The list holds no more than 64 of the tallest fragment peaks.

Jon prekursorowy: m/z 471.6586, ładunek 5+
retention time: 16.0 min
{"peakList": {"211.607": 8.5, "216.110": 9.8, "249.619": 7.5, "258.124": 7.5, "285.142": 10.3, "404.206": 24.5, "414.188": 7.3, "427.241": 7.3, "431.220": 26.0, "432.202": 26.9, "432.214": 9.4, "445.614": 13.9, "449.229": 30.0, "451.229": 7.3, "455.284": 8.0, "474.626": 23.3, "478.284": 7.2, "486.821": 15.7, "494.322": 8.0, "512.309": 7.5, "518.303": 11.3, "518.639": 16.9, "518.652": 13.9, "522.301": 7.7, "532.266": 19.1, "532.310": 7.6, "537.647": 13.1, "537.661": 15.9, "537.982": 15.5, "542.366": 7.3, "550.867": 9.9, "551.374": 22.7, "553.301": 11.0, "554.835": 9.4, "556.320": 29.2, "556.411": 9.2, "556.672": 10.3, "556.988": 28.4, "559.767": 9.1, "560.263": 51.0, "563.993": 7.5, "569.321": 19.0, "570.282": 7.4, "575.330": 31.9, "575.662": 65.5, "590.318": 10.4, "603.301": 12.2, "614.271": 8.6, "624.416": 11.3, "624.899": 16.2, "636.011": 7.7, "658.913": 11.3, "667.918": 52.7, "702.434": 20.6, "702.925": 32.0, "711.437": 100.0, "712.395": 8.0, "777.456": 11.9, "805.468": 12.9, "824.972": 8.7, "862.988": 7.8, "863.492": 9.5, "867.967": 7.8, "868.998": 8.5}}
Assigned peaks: 486.821: y8 2+, 550.867: y9 2+ +K, 667.918: y11 2+ +SF, 445.614: y11 3+, 711.437: y12 2+ +S, 474.626: y12 3+, 518.303: y13 3+ +M, 805.468: y14 2+ +G, 556.320: y15 3+ +G, 575.330: y16 3+ +G, 432.202: b4, 560.263: b5 +Q, 658.913: y11-H2O 2+, 702.434: y12-H2O 2+, 702.925: y12-NH3 2+, 824.972: y15-H2O 2+, 414.188: b4-H2O, 614.271: b6-NH3, 404.206: a4, 532.266: a5, 518.639: y13 3+ iso1, 575.662: y16 3+ iso1
Best candidate: MRGSQAGGGMSSFKTRVKSRIL
Match probability: 90%
Formula: C98H172N34O29S2; Error: +4.0 ppm; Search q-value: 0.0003; Source protein: Seminal vesicle secretory protein 5 (Svs5, P30933); Organism: Mus musculus; Precursor neutral mass: 2353.257 Da; Order taken from the database: M1-S4, S12-F13, T15-L22

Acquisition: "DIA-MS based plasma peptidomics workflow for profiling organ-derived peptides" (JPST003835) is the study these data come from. Species of origin: Mus musculus. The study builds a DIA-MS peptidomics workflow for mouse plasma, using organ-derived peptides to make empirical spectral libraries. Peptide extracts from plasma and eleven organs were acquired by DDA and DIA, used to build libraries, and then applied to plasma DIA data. Sample conditions: material: muscle; extract: endogenous peptide extract. The peptides under study were measured in the absence of a protease digestion step. Spectrometer: timsTOF HT.